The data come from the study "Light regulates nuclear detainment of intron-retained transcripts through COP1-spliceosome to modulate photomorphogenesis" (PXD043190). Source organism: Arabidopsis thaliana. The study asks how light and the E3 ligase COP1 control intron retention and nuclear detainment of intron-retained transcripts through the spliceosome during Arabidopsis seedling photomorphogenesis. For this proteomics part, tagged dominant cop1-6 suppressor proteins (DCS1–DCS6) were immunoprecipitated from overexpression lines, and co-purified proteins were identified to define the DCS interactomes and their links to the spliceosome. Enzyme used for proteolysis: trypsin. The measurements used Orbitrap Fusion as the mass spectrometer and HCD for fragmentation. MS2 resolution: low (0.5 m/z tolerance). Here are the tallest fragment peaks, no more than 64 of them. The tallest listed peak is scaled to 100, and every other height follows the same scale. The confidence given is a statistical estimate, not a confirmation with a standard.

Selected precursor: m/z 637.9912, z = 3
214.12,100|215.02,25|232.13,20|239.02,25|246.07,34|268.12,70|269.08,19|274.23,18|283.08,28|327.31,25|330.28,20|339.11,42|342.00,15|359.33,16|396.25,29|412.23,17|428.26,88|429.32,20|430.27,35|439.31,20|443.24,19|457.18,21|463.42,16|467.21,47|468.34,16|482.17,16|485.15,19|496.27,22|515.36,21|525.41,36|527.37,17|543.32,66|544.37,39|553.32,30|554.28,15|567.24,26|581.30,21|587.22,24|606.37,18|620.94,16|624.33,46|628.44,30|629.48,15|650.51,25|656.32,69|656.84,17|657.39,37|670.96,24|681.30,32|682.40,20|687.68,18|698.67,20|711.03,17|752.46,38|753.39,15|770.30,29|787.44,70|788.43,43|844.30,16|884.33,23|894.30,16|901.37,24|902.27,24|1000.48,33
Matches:
1. NVTDLIMNVGAGGGGGAPVAAA (85%)
2. other (15%)
Elemental formula: C80H134N24O28S; Theoretical neutral mass: 1910.9520 Da; Intensity explained: 33%; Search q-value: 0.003; Precursor neutral mass: 1910.952 Da; Cleavage: one end was not made by the enzyme; Stretches of unproven order: N1-V2, T3-D4, G10-G14, G15-A17, P18-V19
Peak assignments:
214.12,100 (b2)|215.02,25 (unknown)|232.13,20 (y3)|239.02,25 (unknown)|246.07,34 (unknown)|268.12,70 (unknown)|269.08,19 (unknown)|274.23,18 (unknown)|283.08,28 (unknown)|327.31,25 (unknown)|330.28,20 (unknown)|339.11,42 (unknown)|342.00,15 (unknown)|359.33,16 (unknown)|396.25,29 (unknown)|412.23,17 (b4-H2O)|428.26,88 (y5)|429.32,20 (y5 13C)|430.27,35 (b4)|439.31,20 (unknown)|443.24,19 (unknown)|457.18,21 (unknown)|463.42,16 (unknown)|467.21,47 (unknown)|468.34,16 (unknown)|482.17,16 (unknown)|485.15,19 (unknown)|496.27,22 (unknown)|515.36,21 (unknown)|525.41,36 (unknown)|527.37,17 (unknown)|543.32,66 (b5)|544.37,39 (unknown)|553.32,30 (unknown)|554.28,15 (unknown)|567.24,26 (unknown)|581.30,21 (unknown)|587.22,24 (unknown)|606.37,18 (unknown)|620.94,16 (unknown)|624.33,46 (unknown)|628.44,30 (unknown)|629.48,15 (unknown)|650.51,25 (b14 2+)|656.32,69 (b6)|656.84,17 (unknown)|657.39,37 (unknown)|670.96,24 (unknown)|681.30,32 (unknown)|682.40,20 (unknown)|687.68,18 (unknown)|698.67,20 (unknown)|711.03,17 (unknown)|752.46,38 (unknown)|753.39,15 (unknown)|770.30,29 (unknown)|787.44,70 (b7)|788.43,43 (b7 13C)|844.30,16 (unknown)|884.33,23 (unknown)|894.30,16 (unknown)|901.37,24 (b8)|902.27,24 (unknown)|1000.48,33 (b9)